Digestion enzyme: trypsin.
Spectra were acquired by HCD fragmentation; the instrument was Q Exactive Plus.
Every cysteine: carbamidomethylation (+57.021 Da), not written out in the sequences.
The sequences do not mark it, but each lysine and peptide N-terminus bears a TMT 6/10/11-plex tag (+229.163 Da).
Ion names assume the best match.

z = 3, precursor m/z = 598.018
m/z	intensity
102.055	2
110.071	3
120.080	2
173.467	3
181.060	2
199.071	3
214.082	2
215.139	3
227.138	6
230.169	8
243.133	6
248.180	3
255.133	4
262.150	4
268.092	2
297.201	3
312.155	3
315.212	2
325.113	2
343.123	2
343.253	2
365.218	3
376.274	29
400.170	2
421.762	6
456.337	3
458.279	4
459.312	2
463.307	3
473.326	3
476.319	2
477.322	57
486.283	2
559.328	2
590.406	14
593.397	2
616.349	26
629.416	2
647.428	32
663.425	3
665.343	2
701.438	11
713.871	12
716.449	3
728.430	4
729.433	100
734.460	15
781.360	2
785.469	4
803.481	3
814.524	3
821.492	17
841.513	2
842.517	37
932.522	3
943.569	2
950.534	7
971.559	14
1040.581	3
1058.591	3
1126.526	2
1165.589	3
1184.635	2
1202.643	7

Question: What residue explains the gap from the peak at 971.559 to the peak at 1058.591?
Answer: With a residue mass of 87.032, serine (S) matches the gap of 87.032.

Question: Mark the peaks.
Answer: 376.274 y1, 477.322 y2, 590.406 y3, 647.428 y4, 734.460 y5, 821.492 y6, 950.534 y7, 343.253 b1, 458.279 b2, 559.328 b3, 616.349 b4, 729.433 b5, 842.517 b6, 971.559 b7, 1058.591 b8, 1202.643 b10, 459.312 y2-18, 629.416 y4-18, 315.212 y4-18(2+), 716.449 y5-18, 803.481 y6-18, 932.522 y7-18, 1040.581 b8-18, 1184.635 b10-18, 701.438 a5, 814.524 a6, 943.569 a7, 215.139 int LT, 243.133 int IE, 102.055 Imm-E, 230.169 whole tag

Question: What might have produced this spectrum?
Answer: IDTGLIESSGLTK
Conf.: 0.99
Other possibilities: -

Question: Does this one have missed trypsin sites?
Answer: It has none.

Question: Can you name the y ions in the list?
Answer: y1, y2, y3, y4, y5, y6 and y7.

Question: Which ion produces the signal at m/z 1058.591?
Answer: m/z: 1058.591 | Ion: b8 | Description: the first 8 residues (IDTGLIES), charge 1+

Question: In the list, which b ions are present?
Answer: b1, b2, b3, b4, b5, b6, b7, b8 and b10.